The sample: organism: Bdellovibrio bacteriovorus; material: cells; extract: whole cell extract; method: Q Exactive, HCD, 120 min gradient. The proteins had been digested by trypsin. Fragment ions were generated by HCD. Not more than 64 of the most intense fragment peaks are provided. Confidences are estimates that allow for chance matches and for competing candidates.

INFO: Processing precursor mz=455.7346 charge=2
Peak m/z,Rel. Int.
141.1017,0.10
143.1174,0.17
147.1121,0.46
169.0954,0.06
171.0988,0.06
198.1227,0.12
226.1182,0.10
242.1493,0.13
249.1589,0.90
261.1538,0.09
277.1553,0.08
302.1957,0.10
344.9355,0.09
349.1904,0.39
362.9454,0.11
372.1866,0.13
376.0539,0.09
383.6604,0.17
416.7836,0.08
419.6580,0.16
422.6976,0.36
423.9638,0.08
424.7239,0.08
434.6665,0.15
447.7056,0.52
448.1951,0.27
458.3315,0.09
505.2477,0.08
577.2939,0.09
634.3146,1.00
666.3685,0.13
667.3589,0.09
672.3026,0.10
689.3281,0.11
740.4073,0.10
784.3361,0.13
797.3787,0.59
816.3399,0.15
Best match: IYGTSQNK, probability 0.99
Modified residues: none | Chemical formula: C39H63N11O14 | Matched intensity: 43% | Bond coverage: 5 of 7 | Protein: Cysteine desulfurase (csdB, Q6MRA3) | Order not shown by the fragments: T4-Q6
Labelled peaks: 634.3146 = y6; 249.1589 = a2; 797.3787 = y7; 147.1121 = y1; 372.1866 = y3-NH3; 577.2939 = y5; 261.1538 = y2; 277.1553 = b2